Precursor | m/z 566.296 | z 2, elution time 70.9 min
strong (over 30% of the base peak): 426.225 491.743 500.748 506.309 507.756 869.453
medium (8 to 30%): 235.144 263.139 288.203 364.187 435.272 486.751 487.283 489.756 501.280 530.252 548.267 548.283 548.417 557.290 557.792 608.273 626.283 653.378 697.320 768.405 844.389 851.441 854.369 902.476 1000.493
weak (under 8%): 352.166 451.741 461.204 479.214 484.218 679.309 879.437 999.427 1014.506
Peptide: VYTDFAFRI 99%
Modified residues: none
Calculated mass: 1130.5760 Da
Intensity explained: 77%
Backbone bonds with an ion: 7 of 8
Protein: Polynucleotide 5'-hydroxyl-kinase NOL9 (NOL9, Q5SY16)
Protein positions: 499-507
Neutral mass: 1130.577 Da
Order not fixed by the main ion series: V1-Y2
Peaks accounted for:
- 235.144: a2
- 263.139: b2
- 288.203: y2
- 364.187: b3
- 426.225: y7-H2O++
- 435.272: y3
- 461.204: b4-H2O
- 479.214: b4
- 491.743: b8-H2O++
- 500.748: b8++
- 506.309: y4
- 507.756: y8-H2O++
- 557.290: p-H2O++
- 608.273: b5-H2O
- 626.283: b5
- 653.378: y5
- 679.309: b6-H2O
- 697.320: b6
- 768.405: y6
- 844.389: b7
- 851.441: y7-H2O
- 869.453: y7
- 1000.493: b8
- 1014.506: y8-H2O

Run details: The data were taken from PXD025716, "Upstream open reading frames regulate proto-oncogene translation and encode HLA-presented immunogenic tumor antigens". The sample was obtained from Homo sapiens. Recorded for this sample: material: CD34-enriched hematopoietic progenitor cells from mobilized blood; clinical group: benign (no hematological malignancy); extract: HLA class I peptides (W6/32 immunoaffinity); method: nano-LC-MS/MS, Orbitrap Fusion Lumos, CID, positive. Undigested sample; no protease applied. Method used for fragmentation: CID.